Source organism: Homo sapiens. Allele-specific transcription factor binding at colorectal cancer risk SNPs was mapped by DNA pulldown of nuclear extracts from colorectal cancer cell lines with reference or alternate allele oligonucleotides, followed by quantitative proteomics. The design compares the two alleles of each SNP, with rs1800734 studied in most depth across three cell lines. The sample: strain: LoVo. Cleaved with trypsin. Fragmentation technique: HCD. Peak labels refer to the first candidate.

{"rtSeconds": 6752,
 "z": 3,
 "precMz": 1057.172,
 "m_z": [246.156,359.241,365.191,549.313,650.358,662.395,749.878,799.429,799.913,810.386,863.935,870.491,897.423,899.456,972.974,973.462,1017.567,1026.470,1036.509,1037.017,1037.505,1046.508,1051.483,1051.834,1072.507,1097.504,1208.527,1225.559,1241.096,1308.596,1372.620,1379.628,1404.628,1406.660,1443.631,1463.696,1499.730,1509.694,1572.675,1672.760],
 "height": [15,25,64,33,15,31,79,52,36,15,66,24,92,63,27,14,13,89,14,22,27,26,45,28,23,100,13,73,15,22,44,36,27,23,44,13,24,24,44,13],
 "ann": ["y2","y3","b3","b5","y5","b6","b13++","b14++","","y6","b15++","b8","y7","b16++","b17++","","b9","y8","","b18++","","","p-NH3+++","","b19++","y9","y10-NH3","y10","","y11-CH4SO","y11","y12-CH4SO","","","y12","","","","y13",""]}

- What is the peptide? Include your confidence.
  VQHLALHAFHNTEVEAM[Oxidation]QAESC[Carbamidomethyl]YQLAR
Confidence: 99%

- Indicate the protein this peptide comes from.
  RNA polymerase-associated protein CTR9 homolog (CTR9, Q6PD62), residues 288 to 314.

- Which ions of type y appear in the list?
  y2, y3, y5, y6, y7, y8, y9, y10, y11, y12 and y13.

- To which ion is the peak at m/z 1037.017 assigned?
  The m/z 1037.017 peak is b18++, meaning the first 18 residues (VQHLALHAFHNTEVEAMQ), charge 2+.

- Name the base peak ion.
  Peak m/z 1097.504 -> y9: the last 9 residues (AESCYQLAR), charge 1+.